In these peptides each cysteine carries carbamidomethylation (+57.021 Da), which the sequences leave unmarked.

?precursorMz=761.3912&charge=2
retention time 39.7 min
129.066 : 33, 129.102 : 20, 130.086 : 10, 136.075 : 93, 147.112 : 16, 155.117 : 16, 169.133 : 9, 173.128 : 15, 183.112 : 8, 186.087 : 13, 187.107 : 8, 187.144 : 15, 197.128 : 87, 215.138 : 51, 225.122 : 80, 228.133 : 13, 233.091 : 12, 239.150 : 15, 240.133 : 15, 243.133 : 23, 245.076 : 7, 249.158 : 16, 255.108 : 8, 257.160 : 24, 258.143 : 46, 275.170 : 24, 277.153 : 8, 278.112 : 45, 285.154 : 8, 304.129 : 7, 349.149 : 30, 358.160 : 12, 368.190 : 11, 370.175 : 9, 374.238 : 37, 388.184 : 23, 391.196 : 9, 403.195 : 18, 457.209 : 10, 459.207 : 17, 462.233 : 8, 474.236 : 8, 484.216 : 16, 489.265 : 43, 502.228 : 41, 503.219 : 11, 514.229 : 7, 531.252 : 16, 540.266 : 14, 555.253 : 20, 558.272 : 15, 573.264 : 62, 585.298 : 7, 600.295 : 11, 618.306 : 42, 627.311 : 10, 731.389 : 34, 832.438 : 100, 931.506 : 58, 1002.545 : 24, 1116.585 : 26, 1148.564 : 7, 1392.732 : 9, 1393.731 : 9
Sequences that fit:
1. (ac)-SLYNAVTIEDVQK (99%)
Mods: acetylation on the N-terminus
Molecular formula: C67H108N16O24
Explained intensity: 72%
Bond coverage: 12 of 12
Taxon: Homo sapiens
Neutral mass: 1520.768 Da
Residues the ladder does not order: none
Peak annotations: 129.102 y1-H2O; 130.086 y1-NH3; 136.075 immonium Y; 147.112 y1; 186.087 int NA; 215.138 a2; 225.122 b2-H2O; 228.133 int VQ; 243.133 b2; 245.076 int ED; 249.158 int LY-CO; 257.160 y2-H2O; 258.143 y2-NH3; 275.170 y2; 277.153 int LY; 278.112 int YN; 285.154 int NAV; 349.149 int YNA; 358.160 int IED; 374.238 y3; 388.184 b3-H2O; 391.196 int LYN; 459.207 int TIED; 462.233 int LYNA; 489.265 y4; 502.228 b4-H2O; 573.264 b5-H2O; 600.295 y5-H2O; 618.306 y5; 731.389 y6; 832.438 y7; 931.506 y8; 1002.545 y9; 1116.585 y10; 1392.732 y12; 1393.731 y12 isotope

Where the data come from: The analysed material came from Homo sapiens. Fragmentation was done with HCD.